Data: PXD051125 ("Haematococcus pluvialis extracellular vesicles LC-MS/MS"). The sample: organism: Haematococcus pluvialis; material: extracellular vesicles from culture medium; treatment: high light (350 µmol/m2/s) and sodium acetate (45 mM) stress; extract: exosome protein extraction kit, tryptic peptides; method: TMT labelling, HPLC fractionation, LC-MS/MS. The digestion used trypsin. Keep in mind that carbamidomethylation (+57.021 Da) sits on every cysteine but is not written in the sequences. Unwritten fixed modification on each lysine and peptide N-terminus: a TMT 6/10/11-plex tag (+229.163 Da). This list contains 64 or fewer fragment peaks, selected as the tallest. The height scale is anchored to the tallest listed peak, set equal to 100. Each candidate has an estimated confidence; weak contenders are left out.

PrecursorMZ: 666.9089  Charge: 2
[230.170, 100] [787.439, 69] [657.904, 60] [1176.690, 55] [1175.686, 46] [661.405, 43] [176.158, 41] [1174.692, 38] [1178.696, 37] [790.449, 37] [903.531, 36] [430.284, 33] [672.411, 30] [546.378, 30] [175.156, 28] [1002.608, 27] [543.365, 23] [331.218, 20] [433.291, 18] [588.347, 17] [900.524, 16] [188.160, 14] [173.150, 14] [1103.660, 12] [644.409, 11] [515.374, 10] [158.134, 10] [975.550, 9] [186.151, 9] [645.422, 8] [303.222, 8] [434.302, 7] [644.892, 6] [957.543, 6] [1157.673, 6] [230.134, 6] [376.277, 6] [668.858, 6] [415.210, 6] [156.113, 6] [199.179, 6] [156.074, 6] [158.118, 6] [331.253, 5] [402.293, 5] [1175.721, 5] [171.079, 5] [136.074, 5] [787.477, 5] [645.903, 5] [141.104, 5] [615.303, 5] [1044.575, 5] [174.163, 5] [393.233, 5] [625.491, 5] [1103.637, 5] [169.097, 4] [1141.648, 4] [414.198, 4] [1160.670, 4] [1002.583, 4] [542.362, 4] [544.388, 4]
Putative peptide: TVLEDLGK (prob. 0.99)
Modified residues: only the fixed ones; Precursor error: -2.5 ppm; Bond coverage: 7 of 7; Residues the ladder does not order: none
Assigned peaks: 376.28: y1; 433.29: y2; 546.38: y3; 661.41: y4; 790.45: y5; 903.53: y6; 1002.61: y7; 331.22: b1; 430.28: b2; 543.37: b3; 672.41: b4; 787.44: b5; 900.52: b6; 957.54: b7; 303.22: a1; 402.29: a2; 515.37: a3; 657.90: precursor-H2O++; 230.17: intact tag